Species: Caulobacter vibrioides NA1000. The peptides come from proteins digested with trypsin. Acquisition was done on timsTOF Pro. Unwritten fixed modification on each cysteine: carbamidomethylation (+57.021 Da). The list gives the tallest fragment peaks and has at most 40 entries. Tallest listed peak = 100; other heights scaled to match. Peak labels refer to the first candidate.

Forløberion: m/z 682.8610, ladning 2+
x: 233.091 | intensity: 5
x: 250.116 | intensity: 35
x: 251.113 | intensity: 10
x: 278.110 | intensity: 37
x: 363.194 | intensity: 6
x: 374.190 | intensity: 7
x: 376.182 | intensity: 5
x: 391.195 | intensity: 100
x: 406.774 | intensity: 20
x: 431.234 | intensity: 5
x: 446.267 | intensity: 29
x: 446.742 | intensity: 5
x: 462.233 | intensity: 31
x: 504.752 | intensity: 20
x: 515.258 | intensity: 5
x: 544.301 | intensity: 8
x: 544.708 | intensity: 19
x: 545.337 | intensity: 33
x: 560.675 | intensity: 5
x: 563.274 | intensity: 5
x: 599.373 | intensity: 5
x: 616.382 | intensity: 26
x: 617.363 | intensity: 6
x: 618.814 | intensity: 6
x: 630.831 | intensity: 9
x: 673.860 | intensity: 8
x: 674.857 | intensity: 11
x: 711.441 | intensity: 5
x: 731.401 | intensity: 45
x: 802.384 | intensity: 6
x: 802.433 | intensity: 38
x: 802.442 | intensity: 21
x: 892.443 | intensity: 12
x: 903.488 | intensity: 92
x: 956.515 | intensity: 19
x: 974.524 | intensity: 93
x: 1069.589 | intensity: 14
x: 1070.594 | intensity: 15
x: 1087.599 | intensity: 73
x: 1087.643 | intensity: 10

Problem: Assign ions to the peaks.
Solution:
y4 446.267
y5 +V 545.337
y6 +A 616.382
y7 +D 731.401
y8 +A 802.442
y9 +T 903.488
y10 +A 974.524
y11 +L 1087.599
y11++ 544.301
b2 +NY 278.110
b3 +L 391.195
b4 +A 462.233
b5 +T 563.274
y10-H2O 956.515
y11-H2O 1069.589
y11-NH3 1070.594
b8-H2O 802.384
a2 250.116
a3 363.194
prec-H2O++ 673.860

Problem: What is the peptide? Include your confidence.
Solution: NYLATADAVGLTR
Match probability: 99%

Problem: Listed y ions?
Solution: y4, y5, y6, y7, y8, y9, y10 and y11.

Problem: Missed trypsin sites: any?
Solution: No.

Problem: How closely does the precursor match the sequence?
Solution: Calculated m/z 682.8621 implies an error of -1.6 ppm.

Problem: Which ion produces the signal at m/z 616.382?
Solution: The ion at m/z 616.382 is y6, corresponding to the last 6 residues (AVGLTR), charge 1+.